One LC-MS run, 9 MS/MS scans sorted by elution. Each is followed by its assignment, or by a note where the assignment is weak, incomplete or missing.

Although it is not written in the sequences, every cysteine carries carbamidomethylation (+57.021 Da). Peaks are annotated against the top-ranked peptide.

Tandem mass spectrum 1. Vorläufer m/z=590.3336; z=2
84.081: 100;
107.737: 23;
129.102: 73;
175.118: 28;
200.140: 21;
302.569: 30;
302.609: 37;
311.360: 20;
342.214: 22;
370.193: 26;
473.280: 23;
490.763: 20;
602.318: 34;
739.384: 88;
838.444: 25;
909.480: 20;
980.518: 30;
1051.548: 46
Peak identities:
  175.118 y1
  473.280 y4
  602.318 y5
  739.384 y6
  370.193 y6++
  838.444 y7
  909.480 y8
  980.518 y9
  490.763 y9++
  1051.548 y10
  200.140 b2
  342.214 b4
  84.081 immonium K-NH3
Peptide candidates:
1. KAAAVHENALR (prob. 0.99)

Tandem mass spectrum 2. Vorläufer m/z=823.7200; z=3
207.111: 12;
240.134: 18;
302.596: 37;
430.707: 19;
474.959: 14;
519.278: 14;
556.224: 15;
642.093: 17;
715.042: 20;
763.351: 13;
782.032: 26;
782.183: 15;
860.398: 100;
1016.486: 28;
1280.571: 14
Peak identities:
  519.278 y5
  763.351 y7
  860.398 y8
  430.707 y8++
  1016.486 y10
  240.134 b2-H2O
  556.224 int(PEDVD)
Peptide candidates:
1. EKEM(+15.99)LAEEKDAYGVPEDVDSAK (prob. 0.60)

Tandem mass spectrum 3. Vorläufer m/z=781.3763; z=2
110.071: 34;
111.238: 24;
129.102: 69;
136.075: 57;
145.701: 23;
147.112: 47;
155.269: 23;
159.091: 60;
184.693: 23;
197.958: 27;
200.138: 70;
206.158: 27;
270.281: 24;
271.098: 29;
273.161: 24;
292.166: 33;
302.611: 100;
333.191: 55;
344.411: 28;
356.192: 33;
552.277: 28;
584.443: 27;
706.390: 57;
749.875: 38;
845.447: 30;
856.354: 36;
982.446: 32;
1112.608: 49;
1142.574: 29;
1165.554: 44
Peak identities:
  147.112 y1
  333.191 y2
  706.390 y5
  356.192 b3
  856.354 b7
  129.102 y1-H2O
  1165.554 b10-CH4SO
  200.138 a2
  110.071 immonium H
  136.075 immonium Y
  159.091 immonium W
Peptide candidates:
1. NLQSHM(+15.99)EPYLWK (prob. 0.90)

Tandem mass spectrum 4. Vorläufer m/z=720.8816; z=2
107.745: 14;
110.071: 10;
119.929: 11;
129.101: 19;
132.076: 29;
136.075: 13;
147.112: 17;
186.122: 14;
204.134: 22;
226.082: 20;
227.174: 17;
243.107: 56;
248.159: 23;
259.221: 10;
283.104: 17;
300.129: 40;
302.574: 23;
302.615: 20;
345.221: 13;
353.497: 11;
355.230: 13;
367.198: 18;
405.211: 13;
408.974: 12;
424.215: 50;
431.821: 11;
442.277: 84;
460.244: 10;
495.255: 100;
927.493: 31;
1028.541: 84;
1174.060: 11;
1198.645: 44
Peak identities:
  345.221 y3
  442.277 y4
  927.493 y9
  1028.541 y10
  1198.645 y12
  243.107 b2
  300.129 b3
  226.082 b2-NH3
  283.104 b3-NH3
Peptide candidates:
1. NQGITGSNNIPLGR (prob. 0.90)

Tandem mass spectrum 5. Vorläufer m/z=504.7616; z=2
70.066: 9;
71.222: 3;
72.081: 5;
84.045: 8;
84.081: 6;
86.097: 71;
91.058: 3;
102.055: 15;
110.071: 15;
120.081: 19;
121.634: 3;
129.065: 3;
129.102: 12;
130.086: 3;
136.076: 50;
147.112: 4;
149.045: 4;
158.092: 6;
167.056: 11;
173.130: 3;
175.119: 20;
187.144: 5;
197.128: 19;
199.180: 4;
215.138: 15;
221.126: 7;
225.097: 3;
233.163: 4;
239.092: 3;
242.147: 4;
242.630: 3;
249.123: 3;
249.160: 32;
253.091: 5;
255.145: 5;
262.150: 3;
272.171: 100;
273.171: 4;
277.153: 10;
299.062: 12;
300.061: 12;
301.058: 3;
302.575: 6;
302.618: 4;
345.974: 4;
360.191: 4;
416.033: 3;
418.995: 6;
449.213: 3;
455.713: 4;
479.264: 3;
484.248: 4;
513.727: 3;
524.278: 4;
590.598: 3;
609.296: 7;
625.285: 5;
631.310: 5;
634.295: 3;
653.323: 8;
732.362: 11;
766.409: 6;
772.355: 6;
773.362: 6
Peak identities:
  175.119 y1
  272.171 y2
  484.248 y4
  242.630 y4++
  631.310 y5
  732.362 y6
  277.153 b2
  158.092 y1-NH3
  255.145 y2-NH3
  360.191 b3-H2O
  249.160 a2
  187.144 int(LT-CO)
  197.128 int(LT-H2O)
  215.138 int(LT)
  221.126 int(TF-CO)
  249.123 int(TF)
  70.066 immonium P
  86.097 immonium L/I
  120.081 immonium F
  136.076 immonium Y
Peptide candidates:
1. YLTFPDPR (prob. 0.98)

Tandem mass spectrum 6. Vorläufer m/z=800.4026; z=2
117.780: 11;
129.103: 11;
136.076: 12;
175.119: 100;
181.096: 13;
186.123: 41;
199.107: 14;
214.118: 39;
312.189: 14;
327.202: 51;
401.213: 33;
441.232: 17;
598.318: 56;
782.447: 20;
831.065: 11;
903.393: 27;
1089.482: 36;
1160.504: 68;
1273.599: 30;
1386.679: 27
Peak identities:
  175.119 y1
  401.213 y3
  903.393 y8
  1089.482 y9
  1160.504 y10
  1273.599 y11
  1386.679 y12
  214.118 b2
  327.202 b3
  186.123 a2
Peptide candidates:
1. NVLIAWCGEGVPER (prob. 0.99)

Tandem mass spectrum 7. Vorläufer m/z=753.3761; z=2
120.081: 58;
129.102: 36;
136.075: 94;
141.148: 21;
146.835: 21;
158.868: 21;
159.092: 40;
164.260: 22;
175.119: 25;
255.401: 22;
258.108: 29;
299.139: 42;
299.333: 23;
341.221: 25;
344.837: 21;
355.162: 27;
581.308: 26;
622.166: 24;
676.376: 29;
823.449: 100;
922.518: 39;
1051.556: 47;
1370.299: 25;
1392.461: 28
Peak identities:
  175.119 y1
  676.376 y6
  823.449 y7
  922.518 y8
  1051.556 y9
  581.308 y10-H2O++
  299.139 a2
  258.108 int(QE)
  120.081 immonium F
  136.075 immonium Y
Peptide candidates:
1. YYQEVFGMTLVR (prob. 0.90)

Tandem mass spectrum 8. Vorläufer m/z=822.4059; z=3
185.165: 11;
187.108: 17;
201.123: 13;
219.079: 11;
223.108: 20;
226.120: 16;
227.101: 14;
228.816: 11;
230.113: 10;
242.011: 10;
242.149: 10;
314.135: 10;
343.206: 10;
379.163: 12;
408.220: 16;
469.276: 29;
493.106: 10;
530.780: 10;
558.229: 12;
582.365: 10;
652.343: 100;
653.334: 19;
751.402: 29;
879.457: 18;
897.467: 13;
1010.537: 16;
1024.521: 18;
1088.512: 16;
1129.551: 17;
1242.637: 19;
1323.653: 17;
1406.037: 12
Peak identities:
  408.220 y4
  652.343 y6
  751.402 y7
  879.457 y8
  1129.551 y10
  1242.637 y11
  230.113 b3
Peptide candidates:
1. AGTVWVNSYNMLSYQVPFGGFK (prob. 0.90)

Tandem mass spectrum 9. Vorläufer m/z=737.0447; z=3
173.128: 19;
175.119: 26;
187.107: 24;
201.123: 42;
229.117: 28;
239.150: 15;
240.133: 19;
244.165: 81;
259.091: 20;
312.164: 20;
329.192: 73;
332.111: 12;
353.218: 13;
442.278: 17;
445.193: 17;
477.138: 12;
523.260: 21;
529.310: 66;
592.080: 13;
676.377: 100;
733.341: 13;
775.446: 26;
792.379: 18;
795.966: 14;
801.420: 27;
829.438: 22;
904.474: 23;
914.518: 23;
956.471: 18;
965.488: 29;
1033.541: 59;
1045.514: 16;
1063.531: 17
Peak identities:
  175.119 y1
  329.192 y3
  442.278 y4
  529.310 y5
  676.377 y6
  775.446 y7
  904.474 y8
  1033.541 y9
  229.117 b2
  829.438 b7
  312.164 y3-NH3
  1045.514 b9-H2O
  523.260 b9-H2O++
  201.123 a2
  259.091 int(EE)
Peptide candidates:
1. DLDKPFLM(+15.99)SIEEVFSIPGR (prob. 0.99)

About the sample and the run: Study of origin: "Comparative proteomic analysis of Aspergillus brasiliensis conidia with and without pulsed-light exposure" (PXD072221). Sample origin: Aspergillus brasiliensis CBS 101740. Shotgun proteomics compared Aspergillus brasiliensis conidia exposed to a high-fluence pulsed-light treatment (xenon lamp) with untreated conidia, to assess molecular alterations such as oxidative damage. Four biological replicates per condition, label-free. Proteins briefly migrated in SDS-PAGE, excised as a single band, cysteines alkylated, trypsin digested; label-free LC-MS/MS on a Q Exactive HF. Digested with trypsin. MS used: Q Exactive HF.